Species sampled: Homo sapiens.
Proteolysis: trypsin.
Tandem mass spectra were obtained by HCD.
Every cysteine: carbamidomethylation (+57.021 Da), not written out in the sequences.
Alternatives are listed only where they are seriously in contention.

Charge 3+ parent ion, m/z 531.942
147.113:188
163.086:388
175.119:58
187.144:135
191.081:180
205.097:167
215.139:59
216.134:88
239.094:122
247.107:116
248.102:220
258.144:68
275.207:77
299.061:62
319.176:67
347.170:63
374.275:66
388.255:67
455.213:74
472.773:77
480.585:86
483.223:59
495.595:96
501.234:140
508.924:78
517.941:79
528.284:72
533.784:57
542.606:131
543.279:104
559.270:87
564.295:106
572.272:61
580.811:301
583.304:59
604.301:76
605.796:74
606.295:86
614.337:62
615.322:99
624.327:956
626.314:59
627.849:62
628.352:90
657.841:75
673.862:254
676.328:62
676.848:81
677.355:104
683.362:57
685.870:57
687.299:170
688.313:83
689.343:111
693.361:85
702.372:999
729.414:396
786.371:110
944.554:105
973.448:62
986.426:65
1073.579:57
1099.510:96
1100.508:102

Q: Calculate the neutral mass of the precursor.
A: It is 1592.804 Da, since (m/z − 1.00728) × 3 gives that value.

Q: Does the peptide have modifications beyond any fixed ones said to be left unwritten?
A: Yes. Modification list: carbamylation on the N-terminus.

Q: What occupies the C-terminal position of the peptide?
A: K = lysine.

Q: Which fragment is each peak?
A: 147.113 [y(1)] | 163.086 [a(1)] | 191.081 [b(1)] | 216.134 [internal-SK] | 248.102 [b(2)] | 275.207 [y(2)] | 319.176 [a(3)] | 347.170 [b(3)] | 374.275 [y(3)] | 455.213 [internal-PEEV] | 472.773 [y(8)^2] | 528.284 [y(9)-H2O^2] | 580.811 [y(10)^2] | 583.304 [internal-PEEVK] | 615.322 [y(11)-H2O^2] | 624.327 [y(11)^2] | 673.862 [y(12)^2] | 693.361 [y(13)-H2O^2] | 702.372 [y(13)^2] | 729.414 [y(6)] | 1073.579 [y(9)]

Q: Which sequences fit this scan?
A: (+43.01)-FGVSSESKPEEVKK
Confidence in the match: firm, 99%
Also possible: none

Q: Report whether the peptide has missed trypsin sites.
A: Missed cleavage count: 1; located after K13.

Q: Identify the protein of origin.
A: Nuclear pore complex protein Nup153 (NUP153, P49790), residues 961 to 974.

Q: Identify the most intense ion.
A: m/z 702.372 corresponds to y(13)^2, i.e. the last 13 residues (GVSSESKPEEVKK), charge 2+.